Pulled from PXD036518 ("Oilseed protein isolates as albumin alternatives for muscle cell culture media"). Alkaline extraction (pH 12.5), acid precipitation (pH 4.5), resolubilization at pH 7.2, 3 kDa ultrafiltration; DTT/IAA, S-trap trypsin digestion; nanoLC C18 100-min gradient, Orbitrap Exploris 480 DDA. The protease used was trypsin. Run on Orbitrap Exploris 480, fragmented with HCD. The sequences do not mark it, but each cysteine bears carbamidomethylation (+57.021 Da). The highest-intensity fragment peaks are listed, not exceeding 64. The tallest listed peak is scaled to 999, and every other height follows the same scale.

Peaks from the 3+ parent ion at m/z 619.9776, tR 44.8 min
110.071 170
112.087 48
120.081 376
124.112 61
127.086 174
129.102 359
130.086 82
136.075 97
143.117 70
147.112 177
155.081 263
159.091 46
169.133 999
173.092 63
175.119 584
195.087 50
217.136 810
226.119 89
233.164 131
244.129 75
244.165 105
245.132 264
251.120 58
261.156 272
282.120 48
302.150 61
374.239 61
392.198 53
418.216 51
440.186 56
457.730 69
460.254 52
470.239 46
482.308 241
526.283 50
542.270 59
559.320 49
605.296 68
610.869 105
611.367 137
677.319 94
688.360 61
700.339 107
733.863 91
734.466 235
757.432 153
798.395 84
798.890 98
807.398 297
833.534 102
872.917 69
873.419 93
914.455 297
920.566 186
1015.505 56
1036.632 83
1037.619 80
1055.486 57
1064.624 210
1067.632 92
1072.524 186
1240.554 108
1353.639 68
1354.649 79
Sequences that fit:
1. LMFLSGHGTPEENALNK [0.99]
Modified residues: none | Elemental formula: C81H128N22O26S | Precursor error: +1.0 ppm | Explained intensity: 48% | Cleavages seen: 13 of 16 | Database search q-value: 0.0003 | Measured neutral mass: 1856.911 Da
Interpreted peaks: 217.136 = a_2, 120.081 = immonium F, 129.102 = y_1-H2O, 807.398 = y_15(2+), 914.455 = y_8, 261.156 = y_2, 245.132 = b_2, 1072.524 = y_10, 147.112 = y_1, 110.071 = immonium H, 798.890 = y_15-NH3(2+), 677.319 = y_13(2+), 873.419 = y_16(2+) 13C, 733.863 = y_14(2+), 798.395 = y_15-H2O(2+), 130.086 = y_1-NH3, 1354.649 = y_13 13C, 244.129 = y_2-NH3, 872.917 = y_16(2+), 457.730 = y_8(2+), 605.296 = y_11(2+), 1353.639 = y_13, 688.360 = y_6, 374.239 = y_3, 1055.486 = y_10-NH3, 1015.505 = y_9, 392.198 = b_3, 195.087 = internal-GH, 559.320 = y_5, 282.120 = internal-SGH